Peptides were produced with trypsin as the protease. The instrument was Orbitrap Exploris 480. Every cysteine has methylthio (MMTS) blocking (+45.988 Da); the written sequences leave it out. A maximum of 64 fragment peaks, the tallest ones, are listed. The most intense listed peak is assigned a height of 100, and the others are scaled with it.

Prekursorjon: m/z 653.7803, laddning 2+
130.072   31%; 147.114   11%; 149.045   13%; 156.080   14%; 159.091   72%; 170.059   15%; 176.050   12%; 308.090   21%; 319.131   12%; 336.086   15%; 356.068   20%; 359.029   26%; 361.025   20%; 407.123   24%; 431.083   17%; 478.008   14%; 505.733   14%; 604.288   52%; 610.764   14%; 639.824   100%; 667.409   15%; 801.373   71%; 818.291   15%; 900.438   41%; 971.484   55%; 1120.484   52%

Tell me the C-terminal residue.
Lysine, symbol K.

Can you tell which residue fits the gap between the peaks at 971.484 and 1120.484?
A difference of 149.000 is observed; it matches cysteine (C) with methylthio (MMTS) blocking, residue mass 148.997.

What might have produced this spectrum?
WCAVSEHEATK (confidence 99%)

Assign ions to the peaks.
y1 = 147.114, W immonium = 159.091, a2 = 308.090, b2 = 336.086, b3 = 407.123, y7 = 801.373, y9 = 971.484, y10 = 1120.484

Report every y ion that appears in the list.
y1, y7, y9 and y10.